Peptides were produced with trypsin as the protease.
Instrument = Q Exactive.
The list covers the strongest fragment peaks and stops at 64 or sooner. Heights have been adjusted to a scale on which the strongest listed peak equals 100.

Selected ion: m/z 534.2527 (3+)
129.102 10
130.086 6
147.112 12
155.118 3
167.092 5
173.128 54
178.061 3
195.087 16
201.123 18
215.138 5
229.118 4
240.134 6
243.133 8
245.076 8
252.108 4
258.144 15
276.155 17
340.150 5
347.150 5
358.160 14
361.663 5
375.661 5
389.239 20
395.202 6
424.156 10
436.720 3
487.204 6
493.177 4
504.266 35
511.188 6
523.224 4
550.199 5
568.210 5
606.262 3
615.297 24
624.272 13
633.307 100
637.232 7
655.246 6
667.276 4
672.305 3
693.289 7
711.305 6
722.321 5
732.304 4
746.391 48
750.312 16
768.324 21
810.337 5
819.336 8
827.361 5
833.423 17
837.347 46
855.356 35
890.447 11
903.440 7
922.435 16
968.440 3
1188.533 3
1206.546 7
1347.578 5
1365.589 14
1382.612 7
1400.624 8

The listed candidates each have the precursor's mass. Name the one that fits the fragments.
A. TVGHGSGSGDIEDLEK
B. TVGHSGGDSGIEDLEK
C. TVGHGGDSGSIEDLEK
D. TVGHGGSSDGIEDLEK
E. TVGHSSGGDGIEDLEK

Answer: C

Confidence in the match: confident, 99%
What each peak is: y5 at 633.307; a2 at 173.128; y6 at 746.391; b10-H2O at 837.347; b10 at 855.356; y4 at 504.266; y5-H2O at 615.297; b9 at 768.324; y3 at 389.239; b2 at 201.123; y2 at 276.155; y7 at 833.423; b9-H2O at 750.312; internal-GH at 195.087; b3 at 258.144; internal-IED at 358.160; b7 at 624.272; y1 at 147.112; y8 at 890.447; y1-H2O at 129.102; y14 at 1400.624; internal-IE at 243.133; internal-ED at 245.076; y12 at 1206.546; b8-H2O at 693.289; y14-H2O at 1382.612; y1-NH3 at 130.086; internal-EDLE at 487.204; b8 at 711.305; b4 at 395.202; b3-H2O at 240.134; internal-IE-CO at 215.138; internal-GH-CO at 167.092; b9-H2O²⁺ at 375.661; b8-H2O²⁺ at 347.150; a10 at 827.361; internal-IED-H2O at 340.150; internal-DL at 229.118; internal-GHG at 252.108; y12-H2O at 1188.533; b11 at 968.440; y13²⁺ at 672.305; y8-H2O²⁺ at 436.720; b7-H2O at 606.262